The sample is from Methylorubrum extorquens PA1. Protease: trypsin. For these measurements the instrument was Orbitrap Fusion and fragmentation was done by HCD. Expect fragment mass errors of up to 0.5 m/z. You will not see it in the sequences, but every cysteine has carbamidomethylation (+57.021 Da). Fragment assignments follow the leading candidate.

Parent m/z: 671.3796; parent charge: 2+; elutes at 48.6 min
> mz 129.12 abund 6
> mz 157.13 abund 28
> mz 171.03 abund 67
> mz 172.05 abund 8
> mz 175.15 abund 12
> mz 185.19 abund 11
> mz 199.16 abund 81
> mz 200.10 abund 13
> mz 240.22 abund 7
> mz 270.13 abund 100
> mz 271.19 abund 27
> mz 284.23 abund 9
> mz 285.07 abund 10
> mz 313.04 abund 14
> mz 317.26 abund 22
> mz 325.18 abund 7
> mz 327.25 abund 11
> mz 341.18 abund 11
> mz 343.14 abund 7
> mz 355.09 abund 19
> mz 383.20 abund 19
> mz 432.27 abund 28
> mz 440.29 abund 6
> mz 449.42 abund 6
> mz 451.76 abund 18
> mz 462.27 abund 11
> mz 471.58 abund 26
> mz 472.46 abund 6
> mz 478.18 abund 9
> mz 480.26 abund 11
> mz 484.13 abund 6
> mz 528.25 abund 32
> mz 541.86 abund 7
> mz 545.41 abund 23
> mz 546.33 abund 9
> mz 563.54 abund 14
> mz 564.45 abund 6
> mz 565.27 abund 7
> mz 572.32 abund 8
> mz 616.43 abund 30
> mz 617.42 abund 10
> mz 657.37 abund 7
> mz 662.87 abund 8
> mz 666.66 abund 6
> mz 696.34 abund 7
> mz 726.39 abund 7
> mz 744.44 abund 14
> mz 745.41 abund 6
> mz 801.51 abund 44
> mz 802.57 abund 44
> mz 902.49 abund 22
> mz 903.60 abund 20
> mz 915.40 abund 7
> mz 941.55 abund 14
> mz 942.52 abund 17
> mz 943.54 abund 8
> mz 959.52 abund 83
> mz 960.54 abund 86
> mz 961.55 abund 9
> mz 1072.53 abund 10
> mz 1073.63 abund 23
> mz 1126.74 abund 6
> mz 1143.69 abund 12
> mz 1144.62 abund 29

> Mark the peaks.
270.13 -> b_3; 959.52 -> y_10; 199.16 -> b_2; 171.03 -> a_2; 801.51 -> y_8; 616.43 -> y_6; 432.27 -> y_4; 157.13 -> y_1-H2O; 545.41 -> y_5; 902.49 -> y_9; 317.26 -> y_3; 383.20 -> b_4; 451.76 -> y_9++; 942.52 -> y_10-NH3; 941.55 -> y_10-H2O; 744.44 -> y_7; 563.54 -> y_12-H2O++; 1143.69 -> y_12; 175.15 -> y_1; 480.26 -> y_10++; 617.42 -> y_6 iso1; 1072.53 -> y_11; 546.33 -> y_5 iso1; 572.32 -> y_12++; 943.54 -> y_10-NH3 iso1; 1126.74 -> y_12-NH3; 440.29 -> b_5; 745.41 -> y_7 iso1

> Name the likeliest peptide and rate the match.
VVALGTGQALDAAR
ID confidence: 99%